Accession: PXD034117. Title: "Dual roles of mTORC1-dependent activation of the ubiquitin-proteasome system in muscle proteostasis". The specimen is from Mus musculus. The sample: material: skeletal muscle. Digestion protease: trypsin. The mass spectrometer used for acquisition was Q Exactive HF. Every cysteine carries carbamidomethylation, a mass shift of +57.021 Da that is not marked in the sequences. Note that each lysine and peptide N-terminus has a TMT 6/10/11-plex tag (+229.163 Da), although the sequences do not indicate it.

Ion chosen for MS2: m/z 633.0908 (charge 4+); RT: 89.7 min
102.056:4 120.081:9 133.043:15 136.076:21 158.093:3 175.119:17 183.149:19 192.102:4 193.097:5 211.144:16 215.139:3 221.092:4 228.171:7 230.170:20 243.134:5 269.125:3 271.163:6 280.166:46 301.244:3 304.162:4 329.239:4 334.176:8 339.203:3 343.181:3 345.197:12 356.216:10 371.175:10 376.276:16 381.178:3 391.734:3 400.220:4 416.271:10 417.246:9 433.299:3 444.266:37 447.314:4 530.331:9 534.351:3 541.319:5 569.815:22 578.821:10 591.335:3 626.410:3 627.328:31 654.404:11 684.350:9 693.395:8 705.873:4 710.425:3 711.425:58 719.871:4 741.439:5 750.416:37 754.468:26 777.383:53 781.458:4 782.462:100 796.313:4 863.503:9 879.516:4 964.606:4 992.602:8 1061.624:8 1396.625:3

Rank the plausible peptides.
{"VSWRPPADDGGADILGYILER": "99%"}

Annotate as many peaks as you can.
175.119  y(1)
304.162  y(2)
417.246  y(3)
530.331  y(4)
693.395  y(5)
750.416  y(6)
863.503  y(7)
329.239  b(1)
416.271  b(2)
569.815  b(8)^2
627.328  b(9)^2
684.350  b(11)^2
719.871  b(12)^2
777.383  b(13)^2
158.093  y(1)-17
400.220  y(3)-17
301.244  a(1)
334.176  internal LGY
356.216  internal ILE
381.178  internal PPAD
102.056  imm E
136.076  imm Y
230.170  intact tag

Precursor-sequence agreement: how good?
By calculation the m/z is 633.0879, which means an error of +4.5 ppm.

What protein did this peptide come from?
Titin (Ttn, A2ASS6), residues 32036 to 32056.

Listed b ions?
b1, b2, b8, b9, b11, b12 and b13.

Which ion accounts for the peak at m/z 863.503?
The ion y(7) accounts for m/z 863.503: the last 7 residues (LGYILER), charge 1+.